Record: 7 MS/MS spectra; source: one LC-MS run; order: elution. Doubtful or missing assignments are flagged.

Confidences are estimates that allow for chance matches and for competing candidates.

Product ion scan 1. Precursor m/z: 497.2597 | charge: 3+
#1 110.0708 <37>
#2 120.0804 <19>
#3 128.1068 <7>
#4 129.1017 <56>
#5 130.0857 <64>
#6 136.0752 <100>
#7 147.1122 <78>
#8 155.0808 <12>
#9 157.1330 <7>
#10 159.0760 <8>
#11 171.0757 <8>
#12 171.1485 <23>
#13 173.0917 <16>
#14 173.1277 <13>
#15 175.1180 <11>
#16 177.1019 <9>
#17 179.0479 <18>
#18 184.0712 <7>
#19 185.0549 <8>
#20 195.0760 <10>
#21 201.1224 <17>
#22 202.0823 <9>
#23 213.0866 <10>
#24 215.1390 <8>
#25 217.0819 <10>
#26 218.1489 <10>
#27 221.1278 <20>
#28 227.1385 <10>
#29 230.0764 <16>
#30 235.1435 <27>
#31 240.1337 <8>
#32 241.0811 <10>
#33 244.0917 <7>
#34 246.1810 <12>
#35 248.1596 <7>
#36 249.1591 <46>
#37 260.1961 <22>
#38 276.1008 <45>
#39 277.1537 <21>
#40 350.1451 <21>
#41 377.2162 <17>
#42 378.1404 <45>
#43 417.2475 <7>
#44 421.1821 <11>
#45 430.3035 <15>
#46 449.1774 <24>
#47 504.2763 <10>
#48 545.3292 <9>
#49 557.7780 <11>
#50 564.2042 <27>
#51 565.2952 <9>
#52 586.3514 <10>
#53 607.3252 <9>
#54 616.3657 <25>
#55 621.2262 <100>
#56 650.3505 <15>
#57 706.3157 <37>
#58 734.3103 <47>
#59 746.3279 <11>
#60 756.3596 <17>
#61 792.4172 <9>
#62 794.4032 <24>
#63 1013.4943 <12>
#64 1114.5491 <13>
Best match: IYVTGSLS[Formyl]HSAQAK
Probability correct: 85%
Labelled peaks: Y immonium (136.0752), y1 (147.1122), y1-NH3 (130.0857), y1-H2O (129.1017), a2 (249.1591), H immonium (110.0708), b2 (277.1537), y7 (756.3596), y2-NH3 (201.1224), y11 (1114.5491), y10 (1013.4943), y11++ (557.7780), y5 (504.2763), y2 (218.1489), y4 (417.2475)

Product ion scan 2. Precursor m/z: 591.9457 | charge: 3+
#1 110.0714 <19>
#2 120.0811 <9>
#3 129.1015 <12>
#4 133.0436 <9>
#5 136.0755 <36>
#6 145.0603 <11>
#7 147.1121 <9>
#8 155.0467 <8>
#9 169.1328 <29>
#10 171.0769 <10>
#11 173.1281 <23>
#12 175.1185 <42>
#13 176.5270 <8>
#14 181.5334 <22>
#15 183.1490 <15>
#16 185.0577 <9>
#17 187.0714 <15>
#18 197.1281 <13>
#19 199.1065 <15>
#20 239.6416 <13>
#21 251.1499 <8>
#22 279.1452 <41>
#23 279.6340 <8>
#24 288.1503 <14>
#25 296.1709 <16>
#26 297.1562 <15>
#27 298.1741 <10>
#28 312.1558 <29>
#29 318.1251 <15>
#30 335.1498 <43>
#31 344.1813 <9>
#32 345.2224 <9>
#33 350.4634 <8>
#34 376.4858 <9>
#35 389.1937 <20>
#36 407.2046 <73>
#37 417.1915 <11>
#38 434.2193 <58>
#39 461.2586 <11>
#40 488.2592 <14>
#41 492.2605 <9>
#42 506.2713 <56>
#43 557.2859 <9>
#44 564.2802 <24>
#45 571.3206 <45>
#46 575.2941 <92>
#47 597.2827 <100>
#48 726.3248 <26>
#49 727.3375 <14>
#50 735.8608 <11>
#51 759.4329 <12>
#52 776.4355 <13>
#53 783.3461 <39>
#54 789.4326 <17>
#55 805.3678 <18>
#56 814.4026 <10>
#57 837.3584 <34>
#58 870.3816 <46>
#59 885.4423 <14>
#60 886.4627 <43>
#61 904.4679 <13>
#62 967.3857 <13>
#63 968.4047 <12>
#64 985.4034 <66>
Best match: [Formyl]-LHQVSPVDSGEYVC[Carbamidomethyl]R
Probability correct: 85%
Labelled peaks: y4 (597.2827), b5-H2O (575.2941), b3 (407.2046), y8 (985.4034), y3 (434.2193), b4 (506.2713), y7 (870.3816), y2 (335.1498), y1 (175.1185), b2 (279.1452), y6 (783.3461), Y immonium (136.0755), int(PVD) (312.1558), int(PV-CO) (169.1328), y5 (726.3248), b3-H2O (389.1937), H immonium (110.0714), b7 (789.4326), int(GE) (187.0714), y2-NH3 (318.1251), b5++ (297.1562), b5-H2O++ (288.1503), b4-H2O (488.2592), int(PV) (197.1281), y8-H2O (967.3857), y3-NH3 (417.1915), int(SG) (145.0603), C(cam) immonium (133.0436), a2 (251.1499)

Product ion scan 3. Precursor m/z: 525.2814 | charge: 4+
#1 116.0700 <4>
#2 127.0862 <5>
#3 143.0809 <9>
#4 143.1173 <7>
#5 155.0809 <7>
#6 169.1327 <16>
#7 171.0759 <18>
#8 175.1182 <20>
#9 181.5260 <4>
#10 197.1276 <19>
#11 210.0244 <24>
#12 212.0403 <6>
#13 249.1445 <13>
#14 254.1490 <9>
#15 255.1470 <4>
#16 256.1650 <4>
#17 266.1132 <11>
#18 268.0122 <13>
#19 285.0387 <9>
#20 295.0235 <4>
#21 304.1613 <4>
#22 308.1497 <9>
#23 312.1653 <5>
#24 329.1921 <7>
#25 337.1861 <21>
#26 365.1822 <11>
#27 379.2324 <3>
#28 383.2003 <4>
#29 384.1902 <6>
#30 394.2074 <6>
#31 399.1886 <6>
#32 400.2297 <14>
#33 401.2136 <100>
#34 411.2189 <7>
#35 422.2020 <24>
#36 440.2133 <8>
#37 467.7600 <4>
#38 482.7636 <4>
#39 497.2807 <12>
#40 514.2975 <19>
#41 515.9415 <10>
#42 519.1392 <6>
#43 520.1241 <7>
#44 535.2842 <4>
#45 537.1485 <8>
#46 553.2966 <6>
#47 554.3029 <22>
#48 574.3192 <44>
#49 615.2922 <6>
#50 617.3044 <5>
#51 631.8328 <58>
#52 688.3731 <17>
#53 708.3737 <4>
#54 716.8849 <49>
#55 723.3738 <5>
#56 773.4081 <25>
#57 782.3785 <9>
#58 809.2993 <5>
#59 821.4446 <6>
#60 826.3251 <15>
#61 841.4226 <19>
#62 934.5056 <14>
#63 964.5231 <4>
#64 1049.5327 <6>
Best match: EGPVGLP[Oxidation]GIDGRP[Oxidation]GPIGPAGPR
Probability correct: 70%
Alternatives: EGPVGLP[Oxidation]GIDGRPGP[Oxidation]IGPAGPR, probability 5%
Labelled peaks for the leading candidate: y13++ (631.8328), y15++ (716.8849), y12++ (574.3192), y16++ (773.4081), b5-H2O (422.2020), y6 (554.3029), y1 (175.1182), int(PV) (197.1276), b18-NH3++ (841.4226), int(P[Oxidation]G) (171.0759), y14++ (688.3731), int(PV-CO) (169.1327), y4 (400.2297), y10 (934.5056), y5++ (249.1445), y5 (497.2807), b4-H2O (365.1822), b3-H2O (266.1132), y16+++ (515.9415), int(GPV) (254.1490), int(P[Oxidation]G-CO) (143.0809), b5 (440.2133), int(GP) (155.0809), y3 (329.1921), b6 (553.2966), y17-NH3++ (821.4446), int(P[Oxidation]GID) (399.1886), int(GP-CO) (127.0862), y3-NH3 (312.1653), y4-NH3 (383.2003), y2-NH3 (255.1470), b6-H2O (535.2842), y15-NH3++ (708.3737), y10++ (467.7600)

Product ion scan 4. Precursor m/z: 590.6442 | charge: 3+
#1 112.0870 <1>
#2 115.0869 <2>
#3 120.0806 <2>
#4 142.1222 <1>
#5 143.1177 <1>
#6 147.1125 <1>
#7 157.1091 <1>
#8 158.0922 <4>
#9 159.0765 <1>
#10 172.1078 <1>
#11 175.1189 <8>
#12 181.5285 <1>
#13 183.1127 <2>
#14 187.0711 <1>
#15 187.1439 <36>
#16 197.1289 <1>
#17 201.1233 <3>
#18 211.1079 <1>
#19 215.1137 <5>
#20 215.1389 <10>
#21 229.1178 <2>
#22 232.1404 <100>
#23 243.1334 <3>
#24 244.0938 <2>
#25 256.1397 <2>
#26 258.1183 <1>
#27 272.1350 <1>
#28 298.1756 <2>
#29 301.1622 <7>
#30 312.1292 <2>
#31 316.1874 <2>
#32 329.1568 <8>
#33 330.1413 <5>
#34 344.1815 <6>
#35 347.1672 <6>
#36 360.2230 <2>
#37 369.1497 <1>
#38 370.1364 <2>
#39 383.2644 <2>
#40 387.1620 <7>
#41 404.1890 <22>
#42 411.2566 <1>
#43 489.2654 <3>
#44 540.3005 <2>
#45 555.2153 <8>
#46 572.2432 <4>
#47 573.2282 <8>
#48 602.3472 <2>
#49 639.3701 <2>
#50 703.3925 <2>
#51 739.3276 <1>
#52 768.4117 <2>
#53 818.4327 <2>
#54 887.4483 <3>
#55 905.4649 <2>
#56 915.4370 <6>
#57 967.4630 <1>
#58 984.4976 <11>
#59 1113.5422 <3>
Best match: TITLEVEPS[Dehydrated]DTIENVK
Probability correct: 50%
Alternatives: TITLEVEPSD[Dehydrated]TIENVK, probability 15%; TITLE[Dehydrated]VEPSDTIENVK, probability 10%
Labelled peaks for the leading candidate: a2 (187.1439), y9 (984.4976), b2 (215.1389), int(TLE) (344.1815), y4 (489.2654), y10 (1113.5422), y8 (887.4483), y6 (703.3925), b5-H2O (540.3005), b3-H2O (298.1756), y3 (360.2230), b7-H2O (768.4117), y5 (602.3472), b6-H2O (639.3701), b3 (316.1874), y7 (818.4327), y9-NH3 (967.4630), b4-H2O (411.2566), y1 (147.1125), b2-H2O (197.1289)

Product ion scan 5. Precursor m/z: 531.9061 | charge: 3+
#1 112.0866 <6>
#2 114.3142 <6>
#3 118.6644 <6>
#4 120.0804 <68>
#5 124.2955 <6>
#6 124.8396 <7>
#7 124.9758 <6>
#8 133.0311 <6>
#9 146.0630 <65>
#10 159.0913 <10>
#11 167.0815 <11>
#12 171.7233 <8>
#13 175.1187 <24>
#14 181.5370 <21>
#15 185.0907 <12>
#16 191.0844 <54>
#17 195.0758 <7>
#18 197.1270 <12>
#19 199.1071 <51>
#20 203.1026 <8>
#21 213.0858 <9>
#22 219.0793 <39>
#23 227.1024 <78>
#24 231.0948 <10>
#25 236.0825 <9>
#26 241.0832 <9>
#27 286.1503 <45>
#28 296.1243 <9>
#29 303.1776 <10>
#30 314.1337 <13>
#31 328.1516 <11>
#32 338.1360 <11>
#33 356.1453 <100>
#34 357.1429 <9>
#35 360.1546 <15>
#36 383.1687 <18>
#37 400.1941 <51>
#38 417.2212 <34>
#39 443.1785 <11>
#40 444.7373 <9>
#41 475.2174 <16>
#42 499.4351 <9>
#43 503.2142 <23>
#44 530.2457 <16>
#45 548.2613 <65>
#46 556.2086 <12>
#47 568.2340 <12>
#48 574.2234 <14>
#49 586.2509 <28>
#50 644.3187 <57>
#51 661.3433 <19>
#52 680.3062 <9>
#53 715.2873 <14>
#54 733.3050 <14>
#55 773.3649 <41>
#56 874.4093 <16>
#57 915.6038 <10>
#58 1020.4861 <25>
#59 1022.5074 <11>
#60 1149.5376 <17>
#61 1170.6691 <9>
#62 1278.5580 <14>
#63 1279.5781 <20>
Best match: MSPEEFT[Dehydrated]EIMNQR
Probability correct: 65%
Alternatives: MSPEEFTE[Dehydrated]IMNQR, probability 15%
Labelled peaks for the leading candidate: int(PEE) (356.1453), int(PE) (227.1024), F immonium (120.0804), y4 (548.2613), y5-NH3 (644.3187), a2 (191.0844), int(PE-CO) (199.1071), y3-NH3 (400.1941), y2-NH3 (286.1503), y6-NH3 (773.3649), b2 (219.0793), y3 (417.2212), int(PEEFT[Dehydrated]) (586.2509), y8 (1020.4861), y1 (175.1187), int(PEEF) (503.2142), y5 (661.3433), y9 (1149.5376), int(EFT[Dehydrated]) (360.1546), b5 (574.2234), int(SPE) (314.1337), int(SP) (185.0907), b5-H2O (556.2086), int(SPEE) (443.1785), int(SP-H2O) (167.0815), int(PEE-H2O) (338.1360), y2 (303.1776), int(T[Dehydrated]E) (213.0858), int(SPE-H2O) (296.1243), int(T[Dehydrated]E-H2O) (195.0758), R-NH3 immonium (112.0866)

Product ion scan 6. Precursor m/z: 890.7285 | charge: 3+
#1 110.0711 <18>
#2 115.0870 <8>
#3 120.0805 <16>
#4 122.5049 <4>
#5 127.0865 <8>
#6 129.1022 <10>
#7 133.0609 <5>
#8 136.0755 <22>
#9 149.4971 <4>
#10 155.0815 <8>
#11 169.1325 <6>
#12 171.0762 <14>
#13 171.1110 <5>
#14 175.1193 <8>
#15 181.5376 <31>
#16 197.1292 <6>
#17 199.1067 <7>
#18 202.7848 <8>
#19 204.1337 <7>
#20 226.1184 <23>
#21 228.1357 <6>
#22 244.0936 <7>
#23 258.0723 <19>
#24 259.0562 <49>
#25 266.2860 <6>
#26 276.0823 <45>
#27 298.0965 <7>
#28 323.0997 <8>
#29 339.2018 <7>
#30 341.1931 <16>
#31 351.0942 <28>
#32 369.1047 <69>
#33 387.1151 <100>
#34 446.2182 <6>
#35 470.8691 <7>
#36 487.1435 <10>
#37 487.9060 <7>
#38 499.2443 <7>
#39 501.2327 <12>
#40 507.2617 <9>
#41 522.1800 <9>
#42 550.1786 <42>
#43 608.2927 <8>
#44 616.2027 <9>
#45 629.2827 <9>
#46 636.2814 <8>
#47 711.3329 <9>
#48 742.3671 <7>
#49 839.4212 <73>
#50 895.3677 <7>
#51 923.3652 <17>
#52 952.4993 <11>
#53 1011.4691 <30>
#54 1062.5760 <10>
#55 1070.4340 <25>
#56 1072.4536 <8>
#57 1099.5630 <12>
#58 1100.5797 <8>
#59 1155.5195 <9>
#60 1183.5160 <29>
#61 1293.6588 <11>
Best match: [Formyl]-DDQYVPQC[Carbamidomethyl]DDLGHFIPLQC[Carbamidomethyl]HGK
Probability correct: 85%
Labelled peaks: b3 (387.1151), y7 (839.4212), b3-H2O (369.1047), b2 (259.0562), b4 (550.1786), y17++ (1011.4691), int(PQ) (226.1184), Y immonium (136.0755), H immonium (110.0711), F immonium (120.0805), y3 (341.1931), y9 (1099.5630), y8 (952.4993), y11 (1293.6588), y1-H2O (129.1022), a4 (522.1800), int(PQC[Carbamidomethyl]DD) (616.2027), y5 (629.2827), y2 (204.1337), int(PLQ) (339.2018), int(DQ) (244.0936), y6 (742.3671), int(C[Carbamidomethyl]H) (298.0965), int(VP) (197.1292), int(VP-CO) (169.1325), int(LG) (171.1110)

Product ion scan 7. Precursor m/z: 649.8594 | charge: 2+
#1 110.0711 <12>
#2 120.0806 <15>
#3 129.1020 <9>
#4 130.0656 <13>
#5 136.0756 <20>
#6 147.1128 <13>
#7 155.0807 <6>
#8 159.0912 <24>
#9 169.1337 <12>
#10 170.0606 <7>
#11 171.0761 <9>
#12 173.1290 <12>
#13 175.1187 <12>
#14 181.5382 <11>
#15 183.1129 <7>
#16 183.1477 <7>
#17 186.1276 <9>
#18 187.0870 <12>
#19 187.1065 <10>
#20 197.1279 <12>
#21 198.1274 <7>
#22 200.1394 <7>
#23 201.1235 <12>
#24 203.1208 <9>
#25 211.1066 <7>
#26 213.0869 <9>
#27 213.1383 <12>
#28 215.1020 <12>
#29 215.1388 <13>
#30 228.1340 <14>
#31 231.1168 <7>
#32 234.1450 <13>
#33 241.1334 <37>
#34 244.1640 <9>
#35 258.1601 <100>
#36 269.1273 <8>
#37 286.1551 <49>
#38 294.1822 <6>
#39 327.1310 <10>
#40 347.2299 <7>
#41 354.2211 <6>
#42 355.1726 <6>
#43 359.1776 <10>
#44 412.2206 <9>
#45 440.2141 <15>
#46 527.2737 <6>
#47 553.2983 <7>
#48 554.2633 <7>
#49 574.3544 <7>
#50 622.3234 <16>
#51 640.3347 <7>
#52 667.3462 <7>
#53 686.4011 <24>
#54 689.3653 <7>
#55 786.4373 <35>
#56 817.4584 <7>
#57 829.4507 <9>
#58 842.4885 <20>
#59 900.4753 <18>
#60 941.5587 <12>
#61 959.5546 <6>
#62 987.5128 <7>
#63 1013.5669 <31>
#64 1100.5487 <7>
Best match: WVINPS[Formyl]GGLISK
Probability correct: 85%
Labelled peaks: a2 (258.1601), b2 (286.1551), y8 (786.4373), y10 (1013.5669), W immonium (159.0912), y9 (900.4753), int(INPS[Formyl]) (440.2141), int(GGL) (228.1340), y1 (147.1128), y2 (234.1450), int(NPS[Formyl]) (327.1310), y1-H2O (129.1020), y3 (347.2299), y6 (574.3544), int(PS[Formyl]GGLI) (553.2983)

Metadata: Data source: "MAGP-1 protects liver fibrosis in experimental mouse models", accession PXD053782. The sample under study is from Mus musculus. The sample: material: liver extracellular matrix scaffold; genotype: wild type (Mfap2+/+ littermate); treatment: carbon tetrachloride (CCl4) injection; time: 8 weeks of CCl4; extract: decellularized insoluble matrix, in-solution digest. The peptides come from proteins digested with trypsin. Fragmentation by HCD; spectra measured on LTQ Orbitrap Elite.